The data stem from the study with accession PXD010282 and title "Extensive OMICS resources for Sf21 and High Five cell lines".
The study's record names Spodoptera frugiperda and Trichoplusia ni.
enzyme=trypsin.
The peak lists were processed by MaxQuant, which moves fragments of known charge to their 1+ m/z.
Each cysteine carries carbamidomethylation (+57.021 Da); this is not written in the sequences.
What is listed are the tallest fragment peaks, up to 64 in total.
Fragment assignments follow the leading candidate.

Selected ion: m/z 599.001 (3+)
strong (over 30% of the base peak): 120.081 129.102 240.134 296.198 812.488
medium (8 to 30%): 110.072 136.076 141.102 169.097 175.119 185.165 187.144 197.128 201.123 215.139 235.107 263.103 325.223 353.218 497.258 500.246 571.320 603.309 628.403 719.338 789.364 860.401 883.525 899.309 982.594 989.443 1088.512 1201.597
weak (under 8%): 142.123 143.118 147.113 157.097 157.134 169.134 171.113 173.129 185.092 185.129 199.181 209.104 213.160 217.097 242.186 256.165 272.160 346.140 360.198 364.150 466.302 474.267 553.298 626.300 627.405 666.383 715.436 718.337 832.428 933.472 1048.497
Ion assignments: imm(H) = 110.072, imm(Y) = 136.076, y1 = 175.119, b4-NH3^2 = 197.128, b2 = 242.186, y3 = 360.198, y4 = 497.258, y5 = 626.300, y6 = 789.364, y7 = 860.401, y8 = 989.443, y9 = 1088.512, y10 = 1201.597
Best candidate: IKPAALIVEAYEHGQR
Match confidence: 99%
PTMs: none | Elemental formula: C81H131N23O23 | Matched intensity: 20% | Backbone bonds with an ion: 10 of 15 | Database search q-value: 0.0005 | Residues whose order the peaks leave open: I1-K2, P3-L6, G14-Q15